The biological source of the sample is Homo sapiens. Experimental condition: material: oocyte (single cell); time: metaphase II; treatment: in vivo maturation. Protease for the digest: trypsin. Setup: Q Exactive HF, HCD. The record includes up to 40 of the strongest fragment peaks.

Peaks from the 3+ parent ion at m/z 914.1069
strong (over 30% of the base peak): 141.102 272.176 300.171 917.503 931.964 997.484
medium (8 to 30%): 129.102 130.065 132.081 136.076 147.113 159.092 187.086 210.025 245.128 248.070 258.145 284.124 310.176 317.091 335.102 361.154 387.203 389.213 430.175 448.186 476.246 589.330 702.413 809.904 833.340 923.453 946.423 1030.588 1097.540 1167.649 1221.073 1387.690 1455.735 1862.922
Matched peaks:
| m/z | ion |
|---|---|
| 129.10 | y1-H2O |
| 136.08 | imm. Y |
| 147.11 | y1 |
| 159.09 | imm. W |
| 245.13 | internal PF |
| 248.07 | internal SC(+57.02) |
| 258.15 | y2-NH3 |
| 272.18 | a2 |
| 300.17 | b2 |
| 317.09 | internal SC(+57.02)S-H2O |
| 335.10 | internal SC(+57.02)S |
| 361.15 | internal C(+57.02)SL |
| 387.20 | b3 |
| 389.21 | y3 |
| 448.19 | internal SC(+57.02)SL |
| 476.25 | y4 |
| 589.33 | y5 |
| 702.41 | y6 |
| 809.90 | y14 2+ |
| 833.34 | internal PFYC(+57.02)QH |
| 917.50 | y9 |
| 923.45 | y16-NH3 2+ |
| 931.96 | y16 2+ |
| 997.48 | y17 2+ |
| 1030.59 | y10 |
| 1097.54 | y19 2+ |
| 1167.65 | y11 |
| 1221.07 | y21 2+ |
| 1455.74 | y13 |
| 1862.92 | y16 |
Putative peptide: LWSC(+57.02)SLMPFYC(+57.02)QHLGSALLSNQK (0.99)
PTMs: carbamidomethylation on C4 and carbamidomethylation on C11
Monoisotopic mass: 2739.2971 Da
Precursor mass error: +0.6 ppm
Intensity explained: 76%
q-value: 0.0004
Protein: Isoform 2 of NACHT, LRR and PYD domains-containing protein 7 (NLRP7, Q8WX94-2)
Neutral mass: 2739.299 Da
Order taken from the database: L1-W2, S5-L6, P8-F9, C11-Q12, G15-A17, N21-Q22